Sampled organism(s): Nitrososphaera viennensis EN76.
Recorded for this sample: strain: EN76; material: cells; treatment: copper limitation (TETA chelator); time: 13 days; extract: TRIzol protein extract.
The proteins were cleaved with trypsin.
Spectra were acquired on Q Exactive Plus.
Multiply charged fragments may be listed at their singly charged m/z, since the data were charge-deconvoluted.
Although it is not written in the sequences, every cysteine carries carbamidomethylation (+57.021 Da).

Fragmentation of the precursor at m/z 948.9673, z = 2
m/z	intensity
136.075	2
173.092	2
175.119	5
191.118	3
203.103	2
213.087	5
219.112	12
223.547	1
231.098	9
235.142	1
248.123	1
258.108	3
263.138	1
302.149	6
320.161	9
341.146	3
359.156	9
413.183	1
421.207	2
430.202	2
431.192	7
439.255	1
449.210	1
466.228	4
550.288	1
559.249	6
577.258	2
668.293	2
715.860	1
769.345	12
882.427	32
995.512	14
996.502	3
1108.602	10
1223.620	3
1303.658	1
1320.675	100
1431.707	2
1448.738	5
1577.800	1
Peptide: FATEQPDLILTN(-nh3)GMAHR
ID confidence: medium, 65%
Alternatives: something unlisted - very low, 35%
Observed mass: 1895.920 Da
Fragment ions:
136.075	2	n/a
173.092	2	int AT
175.119	5	y1
191.118	3	a2
203.103	2	int TE-CO
213.087	5	int PD
219.112	12	b2
223.547	1	n/a
231.098	9	int TE
235.142	1	n/a
248.123	1	n/a
258.108	3	int EQ
263.138	1	n/a
302.149	6	b3-H2O
320.161	9	b3
341.146	3	int QPD
359.156	9	int TEQ
413.183	1	n/a
421.207	2	a4
430.202	2	n/a
431.192	7	b4-H2O
439.255	1	int PDLI
449.210	1	b4
466.228	4	n/a
550.288	1	n/a
559.249	6	b5-H2O
577.258	2	b5
668.293	2	y6
715.860	1	y13-H2O²⁺
769.345	12	y7
882.427	32	y8
995.512	14	y9
996.502	3	n/a
1108.602	10	y10
1223.620	3	y11
1303.658	1	y12-NH3
1320.675	100	y12
1431.707	2	y13-NH3
1448.738	5	y13
1577.800	1	y14